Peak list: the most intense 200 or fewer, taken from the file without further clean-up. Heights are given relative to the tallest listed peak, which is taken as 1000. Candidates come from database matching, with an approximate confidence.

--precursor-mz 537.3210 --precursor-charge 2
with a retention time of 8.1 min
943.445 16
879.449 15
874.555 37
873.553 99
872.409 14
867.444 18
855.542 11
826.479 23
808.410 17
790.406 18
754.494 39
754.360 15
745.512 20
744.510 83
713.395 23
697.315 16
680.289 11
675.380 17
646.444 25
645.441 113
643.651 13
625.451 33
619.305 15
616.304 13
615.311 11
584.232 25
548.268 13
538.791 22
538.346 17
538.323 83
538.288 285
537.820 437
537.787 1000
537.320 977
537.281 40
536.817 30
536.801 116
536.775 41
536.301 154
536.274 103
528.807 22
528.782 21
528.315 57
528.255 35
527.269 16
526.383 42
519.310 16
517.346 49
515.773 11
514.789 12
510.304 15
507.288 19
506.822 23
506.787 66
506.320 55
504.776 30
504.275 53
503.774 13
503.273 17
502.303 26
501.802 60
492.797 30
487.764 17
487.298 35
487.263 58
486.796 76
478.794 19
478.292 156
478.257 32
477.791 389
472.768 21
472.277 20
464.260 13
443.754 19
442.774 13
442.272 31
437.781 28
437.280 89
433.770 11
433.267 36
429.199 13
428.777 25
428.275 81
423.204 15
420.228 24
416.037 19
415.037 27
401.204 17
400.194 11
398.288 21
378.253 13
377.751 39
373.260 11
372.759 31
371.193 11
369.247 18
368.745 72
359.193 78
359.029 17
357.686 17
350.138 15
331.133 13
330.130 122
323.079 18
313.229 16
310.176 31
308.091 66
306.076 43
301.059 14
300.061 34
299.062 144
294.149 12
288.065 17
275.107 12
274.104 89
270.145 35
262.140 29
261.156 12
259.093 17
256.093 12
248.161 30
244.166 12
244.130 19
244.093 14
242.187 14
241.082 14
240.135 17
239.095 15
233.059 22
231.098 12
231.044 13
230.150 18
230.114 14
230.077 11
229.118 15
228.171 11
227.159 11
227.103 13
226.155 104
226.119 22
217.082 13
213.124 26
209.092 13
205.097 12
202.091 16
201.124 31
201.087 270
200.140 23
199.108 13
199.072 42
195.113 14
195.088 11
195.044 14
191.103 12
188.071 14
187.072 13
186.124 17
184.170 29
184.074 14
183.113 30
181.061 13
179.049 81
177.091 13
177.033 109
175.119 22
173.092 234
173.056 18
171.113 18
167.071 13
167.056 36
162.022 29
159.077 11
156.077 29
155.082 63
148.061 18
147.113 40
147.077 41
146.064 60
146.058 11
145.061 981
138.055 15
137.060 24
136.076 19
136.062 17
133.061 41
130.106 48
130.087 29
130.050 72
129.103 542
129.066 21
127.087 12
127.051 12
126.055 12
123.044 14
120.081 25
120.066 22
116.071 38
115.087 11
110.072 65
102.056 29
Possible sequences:
1. AEEVKRLKT 0.99
Chemical formula: C46H84N14O15; Bond coverage: 8 of 8; Taxon: Mus musculus
Marked peaks: 102.056 = y(1)-H2O; 120.066 = y(1); 173.092 = a(2); 201.087 = b(2); 202.091 = b(2) 13C; 230.150 = y(2)-H2O; 248.161 = y(2); 270.145 = b(5)-H2O^2; 330.130 = b(3); 331.133 = b(3) 13C; 372.759 = y(6)^2; 373.260 = y(6)^2 13C; 398.288 = internal-KRL; 401.204 = a(4); 428.275 = y(7)-H2O^2; 428.777 = y(7)-H2O^2 13C; 429.199 = b(4); 437.280 = y(7)^2; 437.781 = y(7)^2 13C; 477.791 = b(8)^2; 478.292 = b(8)^2 13C; 478.794 = b(8)^2 13C2; 492.797 = y(8)-H2O^2; 501.802 = y(8)^2; 502.303 = y(8)^2 13C; 517.346 = y(4); 526.383 = internal-KRLK; 528.315 = parent-H2O^2; 528.807 = parent-NH3^2; 537.320 = parent^2; 537.820 = parent^2 13C; 538.323 = parent^2 13C2; 645.441 = y(5); 646.444 = y(5) 13C; 713.395 = b(6); 744.510 = y(6); 745.512 = y(6) 13C; 826.479 = b(7); 855.542 = y(7)-H2O; 873.553 = y(7); 874.555 = y(7) 13C

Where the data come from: Sample: Mus musculus. The analysis was done without digesting the sample with a protease. Fragmentation was done with HCD.